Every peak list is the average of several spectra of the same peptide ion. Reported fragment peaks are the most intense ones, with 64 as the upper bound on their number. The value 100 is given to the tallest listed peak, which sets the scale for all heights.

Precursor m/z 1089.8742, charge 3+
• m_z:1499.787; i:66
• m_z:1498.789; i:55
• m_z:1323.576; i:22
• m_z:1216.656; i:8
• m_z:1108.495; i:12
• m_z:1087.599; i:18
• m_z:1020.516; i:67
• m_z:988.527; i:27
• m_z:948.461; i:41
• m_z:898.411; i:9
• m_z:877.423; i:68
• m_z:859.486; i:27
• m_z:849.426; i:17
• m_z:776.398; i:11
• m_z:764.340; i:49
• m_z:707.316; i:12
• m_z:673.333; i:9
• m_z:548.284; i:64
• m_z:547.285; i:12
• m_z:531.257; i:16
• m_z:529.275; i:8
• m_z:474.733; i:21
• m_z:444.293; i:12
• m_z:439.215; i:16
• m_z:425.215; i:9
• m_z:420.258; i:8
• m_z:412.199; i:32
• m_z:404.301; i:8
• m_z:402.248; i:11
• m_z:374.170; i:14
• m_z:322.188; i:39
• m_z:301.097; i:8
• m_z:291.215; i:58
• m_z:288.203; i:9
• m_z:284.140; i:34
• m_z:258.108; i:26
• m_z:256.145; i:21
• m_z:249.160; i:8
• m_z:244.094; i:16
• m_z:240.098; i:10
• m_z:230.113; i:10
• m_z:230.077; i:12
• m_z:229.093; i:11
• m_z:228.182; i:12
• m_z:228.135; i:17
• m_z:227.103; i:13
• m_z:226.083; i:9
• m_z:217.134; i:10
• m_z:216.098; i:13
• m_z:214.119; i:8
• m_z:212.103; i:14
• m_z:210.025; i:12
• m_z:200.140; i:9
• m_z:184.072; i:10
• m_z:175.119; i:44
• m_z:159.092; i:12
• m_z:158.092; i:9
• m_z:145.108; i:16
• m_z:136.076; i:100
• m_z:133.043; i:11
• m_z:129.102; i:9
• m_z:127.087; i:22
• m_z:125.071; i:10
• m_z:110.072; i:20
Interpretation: [+144.1021]-ATETC[+57.0215]GIAC[+57.0215]SAGYIAVPWQVEGGGMIGVIR, very likely, 90%
Mods: an iTRAQ 4-plex tag on the N-terminus, carbamidomethylation on C5 and carbamidomethylation on C9
Intensity explained: 52%
Residues whose order the peaks leave open: A1-T4, S10-G12, Y13-V16, P17-Q19, G22-I26, G27-V28
Peak identities:
- immonium C(cam), 133.043
- immonium Y, 136.076
- cleaved tag, 145.108
- y1-17, 158.092
- immonium W, 159.092
- y1, 175.119
- internal SAG, 216.098
- internal EGG-18, 226.083
- internal EGG, 244.094
- y2, 288.203
- internal PWQ, 412.199
- y4, 444.293
- b4-18, 529.275
- b4, 547.285
- b5, 707.316
- b6, 764.340
- a7, 849.426
- y9, 859.486
- b7, 877.423
- b8, 948.461
- y10, 988.527
- y11, 1087.599
- b9, 1108.495
- b12, 1323.576
- y14, 1498.789
- y14 isotope, 1499.787

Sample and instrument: The specimen is from Plasmodium falciparum. Fragmentation = HCD.